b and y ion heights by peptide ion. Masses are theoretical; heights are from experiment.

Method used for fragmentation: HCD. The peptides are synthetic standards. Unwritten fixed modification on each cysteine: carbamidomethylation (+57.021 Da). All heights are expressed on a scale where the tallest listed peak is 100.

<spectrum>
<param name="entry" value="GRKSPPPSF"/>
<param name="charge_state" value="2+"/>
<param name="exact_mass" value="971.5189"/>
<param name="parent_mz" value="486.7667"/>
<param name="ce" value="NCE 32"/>
<productMz>166.086 263.658 312.185 350.171 360.711 404.227 447.224 526.310 544.277 623.362 807.447</productMz>
<abundance>50 58 100 38 44 70 76 34 29 43 33</abundance>
<annotation>"y1" "b5 2+" "b6 2+" "y3" "b7 2+" "b8 2+" "y4" "b5" "y5" "b6" "b8"</annotation>
</spectrum>

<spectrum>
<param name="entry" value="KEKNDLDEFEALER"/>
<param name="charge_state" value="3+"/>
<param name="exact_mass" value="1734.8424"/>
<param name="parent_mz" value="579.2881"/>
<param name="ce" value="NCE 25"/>
<productMz>175.119 209.126 304.162 308.158 309.166 364.701 382.701 417.246 422.214 486.735 488.283 500.283 560.269 561.277 615.310 617.325 624.791 660.309 728.394 739.860 764.394 781.373 804.381 843.421 893.436 972.463 1008.463 1119.532</productMz>
<abundance>27 4 17 7 3 14 23 36 41 29 100 4 39 15 9 91 36 17 10 5 48 7 35 11 23 17 13 5</abundance>
<annotation>"y1" "y3 2+" "y2" "b5 2+" "y5 2+" "b6 2+" "y6 2+" "y3" "b7 2+" "b8 2+" "y4" "b4" "b9 2+" "y9 2+" "b5" "y5" "b10 2+" "b11 2+" "b6" "y12 2+" "y6" "b13 2+" "y13 2+" "b7" "y7" "b8" "y8" "b9"</annotation>
</spectrum>

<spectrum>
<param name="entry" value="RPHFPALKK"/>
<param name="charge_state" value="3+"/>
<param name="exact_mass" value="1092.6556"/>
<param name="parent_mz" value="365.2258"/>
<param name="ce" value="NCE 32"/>
<productMz>147.113 196.114 254.161 269.648 275.208 278.694 318.174 352.229 353.693 388.292 391.220 420.758 459.329 538.288 556.382 635.341 703.450 706.378 819.462</productMz>
<abundance>18 15 45 6 24 14 4 1 3 13 100 1 18 16 28 1 2 6 2</abundance>
<annotation>"y1" "b3 2+" "b2" "b4 2+" "y2" "y5 2+" "b5 2+" "y6 2+" "b6 2+" "y3" "b3" "y7 2+" "y4" "b4" "y5" "b5" "y6" "b6" "b7"</annotation>
</spectrum>

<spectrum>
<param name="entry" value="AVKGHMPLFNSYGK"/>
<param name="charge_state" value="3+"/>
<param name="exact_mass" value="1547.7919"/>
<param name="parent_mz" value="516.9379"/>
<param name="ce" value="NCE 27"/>
<productMz>147.113 171.113 204.134 247.148 312.668 358.174 361.194 367.198 417.736 454.230 463.243 491.271 493.288 528.763 568.273 591.808 597.292 624.329 625.803 689.850 715.341 739.385 828.425 834.465 925.478 1056.518</productMz>
<abundance>5 13 10 9 11 3 6 4 10 25 100 4 61 12 20 3 3 50 10 68 56 4 22 4 67 4</abundance>
<annotation>"y1" "b2" "y2" "b5 2+" "b6 2+" "y6 2+" "b7 2+" "y3" "b8 2+" "y4" "y8 2+" "b9 2+" "b5" "y9 2+" "y5" "b11 2+" "y10 2+" "b6" "y11 2+" "y12 2+" "y6" "y13 2+" "y7" "b8" "y8" "y9"</annotation>
</spectrum>

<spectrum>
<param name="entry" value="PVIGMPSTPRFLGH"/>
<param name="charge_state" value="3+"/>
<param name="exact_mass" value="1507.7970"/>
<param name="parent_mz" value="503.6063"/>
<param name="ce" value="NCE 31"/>
<productMz>156.077 197.128 213.098 310.213 326.182 363.706 367.234 457.746 473.251 498.274 506.272 571.792 600.303 629.352 656.845 677.371 682.359 706.379 726.405 827.452 914.484 1011.537 1199.599</productMz>
<abundance>34 42 7 5 1 2 4 2 1 4 100 11 13 1 20 1 1 3 15 4 7 31 5</abundance>
<annotation>"y1" "b2" "y2" "b3" "y3" "y6 2+" "b4" "y8 2+" "y4" "b5" "y9 2+" "y10 2+" "y11 2+" "y5" "y12 2+" "b13 2+" "b7" "y13 2+" "y6" "y7" "y8" "y9" "y11"</annotation>
</spectrum>

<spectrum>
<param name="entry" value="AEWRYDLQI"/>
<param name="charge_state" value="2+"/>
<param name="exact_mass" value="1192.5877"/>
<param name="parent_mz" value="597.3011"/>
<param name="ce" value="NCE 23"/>
<productMz>132.102 201.087 260.160 373.245 387.166 411.182 467.725 497.261 531.754 543.267 651.335 706.331 807.436 821.358 934.442 993.515 1062.500</productMz>
<abundance>22 31 22 4 2 9 32 2 75 10 2 7 5 44 100 21 60</abundance>
<annotation>"y1" "b2" "y2" "y3" "b3" "b6 2+" "b7 2+" "y7 2+" "b8 2+" "b4" "y5" "b5" "y6" "b6" "b7" "y7" "b8"</annotation>
</spectrum>